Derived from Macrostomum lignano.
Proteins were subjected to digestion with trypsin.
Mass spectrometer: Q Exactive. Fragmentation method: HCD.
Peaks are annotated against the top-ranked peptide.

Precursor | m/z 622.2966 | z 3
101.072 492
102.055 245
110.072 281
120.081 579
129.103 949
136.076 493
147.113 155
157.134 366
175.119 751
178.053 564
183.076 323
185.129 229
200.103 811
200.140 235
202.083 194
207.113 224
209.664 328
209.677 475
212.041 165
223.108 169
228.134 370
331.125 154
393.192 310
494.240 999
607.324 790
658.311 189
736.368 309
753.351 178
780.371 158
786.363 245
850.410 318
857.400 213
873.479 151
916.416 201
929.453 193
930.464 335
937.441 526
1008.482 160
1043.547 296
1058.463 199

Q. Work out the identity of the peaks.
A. [(175.119, "y1"), (393.192, "y3"), (494.240, "y4"), (607.324, "y5"), (736.368, "y6"), (850.410, "y7"), (937.441, "y8"), (1008.482, "y9"), (200.140, "b2"), (658.311, "b6"), (786.363, "b7"), (857.400, "b8"), (780.371, "b15++"), (331.125, "int(SNE)"), (101.072, "imm Q"), (102.055, "imm E")]

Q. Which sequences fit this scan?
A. {"AKEEEAQAASNELTSMR": "almost certain, 99%"}

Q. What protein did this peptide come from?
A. Uncharacterized protein (BOX15_Mlig007381g1, A0A267GS16), residues 425 to 441 (not unique: other genes encoding it, 4).